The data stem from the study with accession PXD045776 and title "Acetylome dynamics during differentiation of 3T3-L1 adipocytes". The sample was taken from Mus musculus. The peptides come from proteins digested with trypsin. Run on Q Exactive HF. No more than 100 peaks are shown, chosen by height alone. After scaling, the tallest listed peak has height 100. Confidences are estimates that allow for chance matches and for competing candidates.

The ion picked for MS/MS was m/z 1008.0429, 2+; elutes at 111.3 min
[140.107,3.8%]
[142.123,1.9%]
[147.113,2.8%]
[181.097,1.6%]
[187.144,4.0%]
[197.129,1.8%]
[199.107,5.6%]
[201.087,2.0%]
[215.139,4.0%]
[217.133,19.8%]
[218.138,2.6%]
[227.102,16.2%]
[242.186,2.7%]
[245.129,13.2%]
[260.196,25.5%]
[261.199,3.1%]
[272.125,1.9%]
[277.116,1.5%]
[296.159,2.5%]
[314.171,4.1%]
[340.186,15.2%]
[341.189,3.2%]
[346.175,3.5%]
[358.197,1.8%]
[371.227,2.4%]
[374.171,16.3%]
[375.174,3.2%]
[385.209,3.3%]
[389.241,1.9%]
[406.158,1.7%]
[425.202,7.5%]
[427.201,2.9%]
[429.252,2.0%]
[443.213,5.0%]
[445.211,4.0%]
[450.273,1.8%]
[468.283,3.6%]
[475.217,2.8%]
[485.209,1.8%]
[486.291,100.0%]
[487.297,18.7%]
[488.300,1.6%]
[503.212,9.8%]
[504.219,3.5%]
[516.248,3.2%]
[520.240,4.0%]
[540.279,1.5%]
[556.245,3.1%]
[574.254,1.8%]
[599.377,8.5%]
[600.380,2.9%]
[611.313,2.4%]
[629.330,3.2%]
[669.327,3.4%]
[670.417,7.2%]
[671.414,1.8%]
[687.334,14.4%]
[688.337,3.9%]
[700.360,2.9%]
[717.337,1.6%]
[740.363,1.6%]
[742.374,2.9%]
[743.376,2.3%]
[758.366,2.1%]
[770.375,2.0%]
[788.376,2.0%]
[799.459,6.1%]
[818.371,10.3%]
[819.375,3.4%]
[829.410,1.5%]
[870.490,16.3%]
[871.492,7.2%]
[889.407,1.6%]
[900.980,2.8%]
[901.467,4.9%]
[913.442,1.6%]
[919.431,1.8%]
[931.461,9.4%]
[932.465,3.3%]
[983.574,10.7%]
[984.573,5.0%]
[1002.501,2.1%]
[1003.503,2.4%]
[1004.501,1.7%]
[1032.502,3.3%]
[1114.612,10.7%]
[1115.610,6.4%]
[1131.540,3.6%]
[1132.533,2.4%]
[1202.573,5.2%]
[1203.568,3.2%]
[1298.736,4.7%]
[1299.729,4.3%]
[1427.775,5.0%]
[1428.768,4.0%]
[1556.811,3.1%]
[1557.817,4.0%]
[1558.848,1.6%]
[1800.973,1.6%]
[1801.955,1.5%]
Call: ITPFEEK(+56.03)MIAEAIPELK 90%
PTMs: propionylation on K7
Formula: C93H151N19O28S
Precursor error: +0.8 ppm
Explained intensity: 84%
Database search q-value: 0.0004
Source protein: Malate dehydrogenase, mitochondrial (Mdh2, P08249)
Residues: 308-324
Species: Mus musculus
Observed mass: 2014.071 Da
Annotation: y1 at 147.11, internal TP-H2O at 181.10, a2 at 187.14, b2-H2O at 197.13, internal TP at 199.11, internal AE at 201.09, b2 at 215.14, internal PF-CO at 217.13, internal PF-CO 13C at 218.14, internal PE at 227.10, y2-H2O at 242.19, internal PF at 245.13, y2 at 260.20, y2 13C at 261.20, internal AEA at 272.13, internal FE at 277.12, internal EK(+56.03)-H2O at 296.16, internal EK(+56.03) at 314.17, internal IPE at 340.19, internal IPE 13C at 341.19, internal TPF at 346.18, y3-H2O at 371.23, internal PFE at 374.17, internal PFE 13C at 375.17, internal IAEA at 385.21, y3 at 389.24, internal FEE at 406.16, internal EEK(+56.03)-H2O at 425.20, internal EK(+56.03)M-H2O at 427.20, internal K(+56.03)MI at 429.25, internal EEK(+56.03) at 443.21, internal EK(+56.03)M at 445.21, y4-H2O at 468.28, internal TPFE at 475.22, y4 at 486.29, y4 13C at 487.30, y4 13C2 at 488.30, internal PFEE at 503.21, internal PFEE 13C at 504.22, internal EEK(+56.03)M at 574.25, y5 at 599.38, y5 13C at 600.38, y6 at 670.42, y6 13C at 671.41, internal PFEEK(+56.03) at 687.33, internal PFEEK(+56.03) 13C at 688.34, b6 at 717.34, y7 at 799.46, internal PFEEK(+56.03)M at 818.37, internal PFEEK(+56.03)M 13C at 819.38, y8 at 870.49, y8 13C at 871.49, y15(2+) at 900.98, b7 at 901.47, y9 at 983.57, y9 13C at 984.57, b8 at 1032.50, y10 at 1114.61, y10 13C at 1115.61, y11 at 1298.74, y11 13C at 1299.73, y12 at 1427.78, y12 13C at 1428.77, y13 at 1556.81, y13 13C at 1557.82